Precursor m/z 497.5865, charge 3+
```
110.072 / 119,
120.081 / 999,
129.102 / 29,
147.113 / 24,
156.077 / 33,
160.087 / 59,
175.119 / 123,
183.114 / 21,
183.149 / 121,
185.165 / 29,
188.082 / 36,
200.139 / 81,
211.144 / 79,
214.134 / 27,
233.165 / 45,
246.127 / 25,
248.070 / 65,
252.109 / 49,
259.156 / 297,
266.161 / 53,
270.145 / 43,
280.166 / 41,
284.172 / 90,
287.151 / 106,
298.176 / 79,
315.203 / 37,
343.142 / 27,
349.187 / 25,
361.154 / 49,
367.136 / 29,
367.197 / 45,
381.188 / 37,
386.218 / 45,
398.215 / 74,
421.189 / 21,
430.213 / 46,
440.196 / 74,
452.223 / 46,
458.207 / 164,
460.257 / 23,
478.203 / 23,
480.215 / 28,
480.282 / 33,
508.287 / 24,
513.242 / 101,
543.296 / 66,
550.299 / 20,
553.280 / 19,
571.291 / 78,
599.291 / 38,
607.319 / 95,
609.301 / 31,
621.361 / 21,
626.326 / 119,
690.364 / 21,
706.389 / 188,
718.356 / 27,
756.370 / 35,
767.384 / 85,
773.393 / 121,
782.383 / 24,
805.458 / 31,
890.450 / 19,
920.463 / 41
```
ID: PLSC[+57.0215]LFFLDNHK - 99%
Calculated monoisotopic mass: 1489.7388 Da
Share of listed intensity explained: 63%
Bonds covered: 10 of 11
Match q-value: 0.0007
Measured neutral mass: 1489.738 Da
Stretches of unproven order: P1-L2
Explained peaks:
* 110.072 = immonium H
* 120.081 = immonium F
* 129.102 = y1-H2O
* 147.113 = y1
* 183.149 = a2
* 211.144 = b2
* 248.070 = internal SC[+57.0215]
* 252.109 = internal NH
* 266.161 = y2-H2O
* 280.166 = b3-H2O
* 284.172 = y2
* 298.176 = b3
* 343.142 = internal LSC[+57.0215]-H2O
* 361.154 = internal LSC[+57.0215]
* 367.136 = internal DNH
* 381.188 = y3-NH3
* 398.215 = y3
* 421.189 = internal C[+57.0215]LF
* 430.213 = a4
* 440.196 = b4-H2O
* 452.223 = y7-NH3++
* 458.207 = b4
* 513.242 = y4
* 543.296 = a5
* 553.280 = b5-H2O
* 571.291 = b5
* 609.301 = y5-NH3
* 626.326 = y5
* 690.364 = a6
* 718.356 = b6
* 756.370 = y6-NH3
* 773.393 = y6
* 920.463 = y7

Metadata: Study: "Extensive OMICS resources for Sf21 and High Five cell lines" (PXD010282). Species listed for the study: Spodoptera frugiperda and Trichoplusia ni. Conditions of this sample: strain: Sf21; material: cells; extract: tryptic peptides, high pH reversed-phase prefractionated; method: MaxQuant Andromeda peak list, HCD FTMS. Cleaved with trypsin. These are deconvoluted peaks, so an ion of higher charge, the precursor included, can appear at its 1+ m/z.